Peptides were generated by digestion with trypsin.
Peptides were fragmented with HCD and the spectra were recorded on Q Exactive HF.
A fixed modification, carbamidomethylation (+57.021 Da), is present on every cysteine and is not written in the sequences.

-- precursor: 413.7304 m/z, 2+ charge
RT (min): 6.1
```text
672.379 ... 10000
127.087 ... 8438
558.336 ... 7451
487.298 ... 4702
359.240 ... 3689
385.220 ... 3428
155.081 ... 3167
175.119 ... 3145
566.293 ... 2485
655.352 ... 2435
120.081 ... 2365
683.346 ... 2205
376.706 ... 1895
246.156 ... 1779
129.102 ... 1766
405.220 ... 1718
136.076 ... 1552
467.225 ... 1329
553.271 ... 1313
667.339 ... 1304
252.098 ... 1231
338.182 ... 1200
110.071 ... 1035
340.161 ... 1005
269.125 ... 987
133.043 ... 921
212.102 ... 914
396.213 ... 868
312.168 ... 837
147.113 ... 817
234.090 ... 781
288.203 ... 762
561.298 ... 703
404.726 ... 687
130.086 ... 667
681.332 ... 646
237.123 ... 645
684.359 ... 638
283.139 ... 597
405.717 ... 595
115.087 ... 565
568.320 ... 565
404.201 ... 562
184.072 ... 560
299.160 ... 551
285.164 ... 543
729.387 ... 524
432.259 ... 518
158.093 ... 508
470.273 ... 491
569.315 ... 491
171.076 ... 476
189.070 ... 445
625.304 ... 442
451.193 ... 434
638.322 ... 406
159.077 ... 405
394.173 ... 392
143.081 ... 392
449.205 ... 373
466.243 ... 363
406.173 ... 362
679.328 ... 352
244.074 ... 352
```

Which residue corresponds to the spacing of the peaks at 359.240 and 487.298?
Gap: 128.058 | Match: glutamine (Q) | Residue mass: 128.059

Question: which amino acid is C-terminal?
Arginine (R).

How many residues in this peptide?
Number of residues: 8.

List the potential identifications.
GPNAQLAR
Chance of being right: 0.99
Alternative assignments: none close

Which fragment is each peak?
672.379 (y6) | 127.087 (a2) | 558.336 (y5) | 487.298 (y4) | 359.240 (y3) | 385.220 (y7^2) | 155.081 (b2) | 175.119 (y1) | 655.352 (y6-NH3) | 376.706 (y7-NH3^2) | 246.156 (y2) | 405.220 (parent-NH3^2) | 252.098 (b3-NH3) | 340.161 (b4) | 269.125 (b3) | 212.102 (int PN) | 312.168 (a4) | 404.726 (parent-H2O^2) | 283.139 (int PNA) | 158.093 (y1-NH3) | 470.273 (y4-NH3) | 451.193 (b5-NH3)

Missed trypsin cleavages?
None.

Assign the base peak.
The peak at m/z 672.379 is assigned to y6, which represents the last 6 residues (NAQLAR), charge 1+.

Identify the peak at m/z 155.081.
At m/z 155.081 the ion is b2, which denotes the first 2 residues (GP), charge 1+.

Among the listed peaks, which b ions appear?
b2, b3 and b4.